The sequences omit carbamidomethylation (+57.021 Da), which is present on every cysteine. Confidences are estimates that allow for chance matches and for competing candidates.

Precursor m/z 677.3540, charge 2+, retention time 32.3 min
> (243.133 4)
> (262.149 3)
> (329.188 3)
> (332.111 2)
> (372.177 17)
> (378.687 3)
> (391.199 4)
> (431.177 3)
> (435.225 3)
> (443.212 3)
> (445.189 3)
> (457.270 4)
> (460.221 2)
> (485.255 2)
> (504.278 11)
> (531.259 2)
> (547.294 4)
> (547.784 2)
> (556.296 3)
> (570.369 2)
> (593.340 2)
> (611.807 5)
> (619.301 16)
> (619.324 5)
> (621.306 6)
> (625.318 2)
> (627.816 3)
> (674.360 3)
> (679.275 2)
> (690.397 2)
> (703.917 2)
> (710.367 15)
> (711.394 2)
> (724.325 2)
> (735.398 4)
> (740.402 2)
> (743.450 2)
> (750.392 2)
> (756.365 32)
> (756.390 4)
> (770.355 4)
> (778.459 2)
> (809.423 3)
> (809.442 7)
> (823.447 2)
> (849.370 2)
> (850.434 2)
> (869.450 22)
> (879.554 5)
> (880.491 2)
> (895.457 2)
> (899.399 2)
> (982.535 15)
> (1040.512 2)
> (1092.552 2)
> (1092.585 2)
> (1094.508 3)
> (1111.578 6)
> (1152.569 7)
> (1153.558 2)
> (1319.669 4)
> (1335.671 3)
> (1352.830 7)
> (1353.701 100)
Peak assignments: 243.133 [b2] | 262.149 [y2] | 372.177 [b3] | 378.687 [y6(2+)] | 391.199 [y3] | 435.225 [y7(2+)] | 445.189 [DLES internal] | 485.255 [b4] | 504.278 [y4] | 547.294 [y9-H2O(2+)] | 547.784 [y9-NH3(2+)] | 556.296 [y9(2+)] | 611.807 [y10-H2O(2+)] | 619.301 [y5] | 735.398 [b6] | 756.365 [y6] | 850.434 [b7] | 869.450 [y7] | 982.535 [y8] | 1092.552 [b9] | 1111.578 [y9] | 1353.701 [p]
Leading candidate: LEEILHDLESR
Estimated confidence: 0.99
Modifications: none
Elemental formula: C58H96N16O21
Mass error: -0.1 ppm
Share of listed intensity explained: 66%
Backbone bonds with an ion: 8 of 10
Source protein: Myosin-10 (Myh10, Q61879)
Location: 920-930
Precursor neutral mass: 1352.693 Da
Order not fixed by the main ion series: L1-E2, S10-R11

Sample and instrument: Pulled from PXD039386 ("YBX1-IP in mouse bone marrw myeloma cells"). In terms of species, the sample is from Mus musculus. Proteins interacting with YBX1 were immunoprecipitated from total lysate of mouse bone marrow myeloma cells using a YBX1 antibody and identified by mass spectrometry. The sample: material: bone marrow myeloma cells; treatment: immunoprecipitation with anti-YBX1 antibody; extract: YBX1 immunoprecipitate, in-gel trypsin digest. The proteins were cleaved with trypsin. Fragment spectra were generated by CID and measured on Q Exactive HF.